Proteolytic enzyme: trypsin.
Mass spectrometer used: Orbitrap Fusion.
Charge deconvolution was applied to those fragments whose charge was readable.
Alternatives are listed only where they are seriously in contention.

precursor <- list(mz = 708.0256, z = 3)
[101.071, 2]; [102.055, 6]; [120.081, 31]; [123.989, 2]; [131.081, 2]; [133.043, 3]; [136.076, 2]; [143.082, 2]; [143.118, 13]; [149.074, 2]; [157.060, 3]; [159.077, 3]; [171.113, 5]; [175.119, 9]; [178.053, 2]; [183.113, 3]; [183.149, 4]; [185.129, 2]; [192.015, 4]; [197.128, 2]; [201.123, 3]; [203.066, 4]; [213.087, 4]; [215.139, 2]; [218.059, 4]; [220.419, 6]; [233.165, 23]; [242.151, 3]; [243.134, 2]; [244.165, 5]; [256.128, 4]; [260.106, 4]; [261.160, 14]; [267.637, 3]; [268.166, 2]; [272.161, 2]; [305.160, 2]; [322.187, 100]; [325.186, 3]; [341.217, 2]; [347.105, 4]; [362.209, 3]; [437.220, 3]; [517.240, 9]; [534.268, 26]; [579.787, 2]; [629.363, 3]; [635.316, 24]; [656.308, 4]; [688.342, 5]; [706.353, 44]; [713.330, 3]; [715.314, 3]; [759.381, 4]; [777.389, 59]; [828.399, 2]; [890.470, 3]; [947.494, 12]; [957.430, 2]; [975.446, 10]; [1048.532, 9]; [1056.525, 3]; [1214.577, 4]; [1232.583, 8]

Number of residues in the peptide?
The peptide is 20 residues long.

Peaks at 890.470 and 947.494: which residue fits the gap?
The distance between the peaks is 57.024, which fits the residue mass of glycine (G), 57.021.

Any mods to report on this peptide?
Yes, the peptide has carbamidomethylation on C8.

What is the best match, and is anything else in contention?
FLTGPLGC[Carbamidomethyl]EVTGIAATPDFR
Reliability: secure, 99%

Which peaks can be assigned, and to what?
y2 at 322.19, y7 at 777.39, y6 at 706.35, imm. F at 120.08, y4 at 534.27, y5 at 635.32, a2 at 233.17, b2 at 261.16, int LG-CO at 143.12, y9 at 947.49, b9 at 975.45, y4-NH3 at 517.24, y1 at 175.12, y10 at 1048.53, b12 at 1232.58, imm. E at 102.06, int LG at 171.11, y6-H2O at 688.34, y7-H2O at 759.38, int GC[Carbamidomethyl] at 218.06, int GC[Carbamidomethyl]E at 347.11, int PLGC[Carbamidomethyl]EV at 656.31, b12-H2O at 1214.58, int TGP at 256.13, int PD at 213.09, y4^2 at 267.64, int GPLG at 325.19, y3 at 437.22, imm. C(cam) at 133.04, int GIA at 242.15, b6 at 629.36, int TG at 159.08, int VT at 201.12, int VT-H2O at 183.11, y8 at 890.47, b10-H2O at 1056.53, b3 at 362.21, int IA at 185.13, int LTG at 272.16, b8-H2O at 828.40, int GPL at 268.17, y2-NH3 at 305.16, int TG-CO at 131.08, int LT-H2O at 197.13, int AA at 143.08, int LT at 215.14

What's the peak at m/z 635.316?
The peak at m/z 635.316 is y5: the last 5 residues (TPDFR), charge 1+.